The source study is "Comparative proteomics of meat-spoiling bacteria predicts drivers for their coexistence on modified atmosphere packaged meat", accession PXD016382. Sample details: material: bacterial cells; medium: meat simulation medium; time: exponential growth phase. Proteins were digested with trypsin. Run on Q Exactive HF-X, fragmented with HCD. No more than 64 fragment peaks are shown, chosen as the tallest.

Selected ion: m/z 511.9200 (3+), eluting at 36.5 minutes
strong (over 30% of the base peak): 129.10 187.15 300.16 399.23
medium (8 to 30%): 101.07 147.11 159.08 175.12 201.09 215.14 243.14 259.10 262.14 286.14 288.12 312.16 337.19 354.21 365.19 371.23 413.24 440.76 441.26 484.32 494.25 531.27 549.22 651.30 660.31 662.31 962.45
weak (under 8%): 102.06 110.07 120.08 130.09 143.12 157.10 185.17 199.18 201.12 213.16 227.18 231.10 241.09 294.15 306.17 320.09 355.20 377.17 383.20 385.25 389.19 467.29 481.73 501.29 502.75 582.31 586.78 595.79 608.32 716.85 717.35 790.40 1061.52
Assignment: TLEEVGDKLGDDDK - very high, 99%
Modified residues: none | Monoisotopic mass: 1532.7206 Da | Intensity explained: 47% | Backbone bonds with an ion: 11 of 13 | Order taken from the database: G6-D7, G10-D11
Marked peaks: 102.06 -> immonium E, 129.10 -> y1-H2O, 130.09 -> y1-NH3, 147.11 -> y1, 187.15 -> a2, 215.14 -> b2, 262.14 -> y2, 286.14 -> EVG internal, 377.17 -> y3, 481.73 -> y9^2, 531.27 -> y10^2, 549.22 -> y5, 586.78 -> y11-H2O^2, 595.79 -> y11^2, 651.30 -> y12-H2O^2, 660.31 -> y12^2, 662.31 -> y6, 716.85 -> y13^2, 717.35 -> y13^2 M+1, 790.40 -> y7, 962.45 -> y9, 1061.52 -> y10